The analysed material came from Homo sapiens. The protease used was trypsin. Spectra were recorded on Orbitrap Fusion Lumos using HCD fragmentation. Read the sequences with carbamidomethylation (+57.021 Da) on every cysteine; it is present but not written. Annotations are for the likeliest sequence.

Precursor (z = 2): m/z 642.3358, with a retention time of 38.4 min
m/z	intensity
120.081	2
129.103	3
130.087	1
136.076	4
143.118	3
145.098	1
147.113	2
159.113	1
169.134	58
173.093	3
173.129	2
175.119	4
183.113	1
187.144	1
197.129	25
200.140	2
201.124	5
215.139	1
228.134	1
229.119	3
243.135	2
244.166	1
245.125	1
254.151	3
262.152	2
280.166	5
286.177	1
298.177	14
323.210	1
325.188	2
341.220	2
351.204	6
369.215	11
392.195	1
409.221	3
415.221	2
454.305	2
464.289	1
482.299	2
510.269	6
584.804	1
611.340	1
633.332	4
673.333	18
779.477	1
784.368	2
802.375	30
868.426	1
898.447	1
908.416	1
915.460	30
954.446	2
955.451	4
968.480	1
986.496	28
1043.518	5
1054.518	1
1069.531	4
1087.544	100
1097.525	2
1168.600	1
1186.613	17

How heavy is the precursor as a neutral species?
1282.657 Da, from (m/z − 1.00728) × 2.

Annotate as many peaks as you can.
175.119 = y1, 262.152 = y2, 409.221 = y3, 510.269 = y4, 673.333 = y5, 802.375 = y6, 915.460 = y7, 986.496 = y8, 1087.544 = y9, 1186.613 = y10, 197.129 = b2, 298.177 = b3, 369.215 = b4, 482.299 = b5, 611.340 = b6, 245.125 = y2-NH3, 392.195 = y3-NH3, 784.368 = y6-H2O, 968.480 = y8-H2O, 1069.531 = y9-H2O, 1168.600 = y10-H2O, 584.804 = y10-H2O 2+, 280.166 = b3-H2O, 351.204 = b4-H2O, 464.289 = b5-H2O, 169.134 = a2, 341.220 = a4, 454.305 = a5, 633.332 = prec-H2O 2+, 145.098 = int. TA-CO, 173.093 = int. TA, 173.129 = int. VT-CO, 183.113 = int. VT-H2O, 201.124 = int. VT, 215.139 = int. LE-CO, 243.135 = int. LE, 286.177 = int. TAL, 415.221 = int. TALE, 120.081 = F immonium, 136.076 = Y immonium

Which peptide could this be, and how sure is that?
PVTALEYTFSR
Reliability: almost certain, 99%
Lower-ranked matches: nothing close

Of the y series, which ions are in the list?
y1, y2, y3, y4, y5, y6, y7, y8, y9 and y10.

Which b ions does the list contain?
b2, b3, b4, b5 and b6.

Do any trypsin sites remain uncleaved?
No, none.

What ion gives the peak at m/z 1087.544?
m/z 1087.544 is assigned as y9, that is, the last 9 residues (TALEYTFSR), charge 1+.